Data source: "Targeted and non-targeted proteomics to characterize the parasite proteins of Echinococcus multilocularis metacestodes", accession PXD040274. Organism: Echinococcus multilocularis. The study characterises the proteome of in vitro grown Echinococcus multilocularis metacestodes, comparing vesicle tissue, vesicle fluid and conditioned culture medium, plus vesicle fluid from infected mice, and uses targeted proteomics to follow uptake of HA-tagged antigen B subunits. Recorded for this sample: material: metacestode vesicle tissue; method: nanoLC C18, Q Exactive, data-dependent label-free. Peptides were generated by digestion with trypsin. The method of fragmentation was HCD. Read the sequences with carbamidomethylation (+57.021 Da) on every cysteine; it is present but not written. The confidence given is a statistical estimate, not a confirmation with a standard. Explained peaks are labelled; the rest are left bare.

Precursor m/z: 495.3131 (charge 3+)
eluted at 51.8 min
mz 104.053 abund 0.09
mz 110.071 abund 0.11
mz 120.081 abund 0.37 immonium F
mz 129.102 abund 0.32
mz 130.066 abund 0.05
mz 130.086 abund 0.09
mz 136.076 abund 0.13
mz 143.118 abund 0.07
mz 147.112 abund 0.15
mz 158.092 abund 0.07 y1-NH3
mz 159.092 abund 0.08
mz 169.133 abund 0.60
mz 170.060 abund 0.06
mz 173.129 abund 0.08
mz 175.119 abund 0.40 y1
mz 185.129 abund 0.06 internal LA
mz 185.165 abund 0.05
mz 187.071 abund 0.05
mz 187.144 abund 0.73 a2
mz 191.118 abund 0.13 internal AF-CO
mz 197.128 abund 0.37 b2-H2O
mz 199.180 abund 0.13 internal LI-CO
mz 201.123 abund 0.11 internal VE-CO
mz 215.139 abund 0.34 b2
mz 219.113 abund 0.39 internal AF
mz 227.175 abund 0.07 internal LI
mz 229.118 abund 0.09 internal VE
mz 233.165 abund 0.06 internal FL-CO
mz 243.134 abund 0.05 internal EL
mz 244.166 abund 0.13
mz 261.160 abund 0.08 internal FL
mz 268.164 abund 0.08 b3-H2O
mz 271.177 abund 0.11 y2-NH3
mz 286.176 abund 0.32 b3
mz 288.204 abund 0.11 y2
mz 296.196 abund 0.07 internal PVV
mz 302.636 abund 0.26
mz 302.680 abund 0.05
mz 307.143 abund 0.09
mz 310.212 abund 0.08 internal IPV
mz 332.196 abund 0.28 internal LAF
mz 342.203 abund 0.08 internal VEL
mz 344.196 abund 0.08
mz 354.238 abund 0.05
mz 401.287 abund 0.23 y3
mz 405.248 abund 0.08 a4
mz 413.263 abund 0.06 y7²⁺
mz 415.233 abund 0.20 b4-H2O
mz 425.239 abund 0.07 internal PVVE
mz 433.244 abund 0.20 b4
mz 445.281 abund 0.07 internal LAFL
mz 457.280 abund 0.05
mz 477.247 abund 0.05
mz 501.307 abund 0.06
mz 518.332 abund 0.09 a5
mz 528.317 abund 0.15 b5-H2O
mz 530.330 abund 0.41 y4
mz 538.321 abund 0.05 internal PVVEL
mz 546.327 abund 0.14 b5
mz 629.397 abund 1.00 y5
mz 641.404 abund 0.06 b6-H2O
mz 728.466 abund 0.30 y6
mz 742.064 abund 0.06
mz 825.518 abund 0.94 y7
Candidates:
#1 TLAFLIPVVELIR: very strong
Modified residues: none
Elemental formula: C72H122N16O17
Calculated monoisotopic mass: 1482.9174 Da
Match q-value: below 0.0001
Source protein: ATP-dependent RNA helicase (EmuJ_000127400, A0A087VZA7)
Protein positions: 103-115
Species: Echinococcus multilocularis
Order taken from the database: T1-L2